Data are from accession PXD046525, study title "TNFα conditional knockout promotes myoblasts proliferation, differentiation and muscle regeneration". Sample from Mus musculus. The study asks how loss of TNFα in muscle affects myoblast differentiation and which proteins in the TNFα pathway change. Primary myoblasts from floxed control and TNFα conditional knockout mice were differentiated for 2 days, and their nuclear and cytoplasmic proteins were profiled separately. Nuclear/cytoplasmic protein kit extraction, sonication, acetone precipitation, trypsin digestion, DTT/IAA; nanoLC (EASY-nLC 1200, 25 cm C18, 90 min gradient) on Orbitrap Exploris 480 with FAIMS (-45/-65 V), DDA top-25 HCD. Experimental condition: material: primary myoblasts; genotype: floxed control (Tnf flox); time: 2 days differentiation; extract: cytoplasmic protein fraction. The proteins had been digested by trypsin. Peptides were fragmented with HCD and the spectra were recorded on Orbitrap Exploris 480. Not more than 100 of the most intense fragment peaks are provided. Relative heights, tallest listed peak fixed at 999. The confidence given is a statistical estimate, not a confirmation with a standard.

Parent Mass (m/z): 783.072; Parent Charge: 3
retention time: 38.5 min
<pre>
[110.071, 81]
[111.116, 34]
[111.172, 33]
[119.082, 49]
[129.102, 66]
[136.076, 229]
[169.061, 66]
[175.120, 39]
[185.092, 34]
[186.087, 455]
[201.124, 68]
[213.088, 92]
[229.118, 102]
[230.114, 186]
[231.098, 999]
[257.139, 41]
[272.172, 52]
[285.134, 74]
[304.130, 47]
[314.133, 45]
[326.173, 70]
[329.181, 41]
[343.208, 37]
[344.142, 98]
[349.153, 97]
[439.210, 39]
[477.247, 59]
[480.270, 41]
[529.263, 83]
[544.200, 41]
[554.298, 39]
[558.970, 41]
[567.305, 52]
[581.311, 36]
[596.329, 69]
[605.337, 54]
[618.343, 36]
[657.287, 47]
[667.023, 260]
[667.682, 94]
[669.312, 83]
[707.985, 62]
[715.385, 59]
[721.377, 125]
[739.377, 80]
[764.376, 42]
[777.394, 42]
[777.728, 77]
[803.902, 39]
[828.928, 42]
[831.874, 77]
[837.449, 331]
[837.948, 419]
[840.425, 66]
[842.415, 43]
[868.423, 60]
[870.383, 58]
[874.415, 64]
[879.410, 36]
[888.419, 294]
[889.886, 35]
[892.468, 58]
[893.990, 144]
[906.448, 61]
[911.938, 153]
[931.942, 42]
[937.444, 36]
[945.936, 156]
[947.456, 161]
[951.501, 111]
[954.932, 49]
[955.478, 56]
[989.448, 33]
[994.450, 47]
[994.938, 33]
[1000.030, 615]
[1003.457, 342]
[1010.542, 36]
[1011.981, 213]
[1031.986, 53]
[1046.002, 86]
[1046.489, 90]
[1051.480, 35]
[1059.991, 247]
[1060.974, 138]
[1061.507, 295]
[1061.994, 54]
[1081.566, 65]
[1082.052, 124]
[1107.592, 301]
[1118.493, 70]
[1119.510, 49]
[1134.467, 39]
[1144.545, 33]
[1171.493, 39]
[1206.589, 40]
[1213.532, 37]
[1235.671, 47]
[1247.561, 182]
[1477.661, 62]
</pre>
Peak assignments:
175.120: y1
343.208: y3
480.270: y4
581.311: y5
739.377: y7
840.425: y8
1010.542: y10
1107.592: y11
554.298: y11(2+)
1235.671: y12
618.343: y12(2+)
715.385: y14(2+)
837.449: y16(2+)
893.990: y17(2+)
951.501: y18(2+)
1000.030: y19(2+)
667.023: y19(3+)
1081.566: y20(2+)
186.087: b2
349.153: b3
721.377: y7-H2O
828.928: y16-NH3(2+)
169.061: b2-NH3
544.200: b5-NH3
657.287: b6-NH3
777.394: parent-NH3(3+)
326.173: int PDL
439.210: int PFGH
567.305: int PFGHK
110.071: immonium H
136.076: immonium Y
777.728: parent-NH3(3+) M+1
837.948: y16(2+) M+1
Peptide call: ANYPDLPFGHKPGITSATHPAR
Confidence: almost certain
Also possible: none in contention
Modified residues: none; Calculated monoisotopic mass: 2346.1869 Da; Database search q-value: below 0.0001; From protein: Endosialin (Cd248, Q91V98); Organism: Mus musculus; Order not shown by the fragments: A1-N2, P7-F8, G9-H10, G13-I14, S16-A17, P20-A21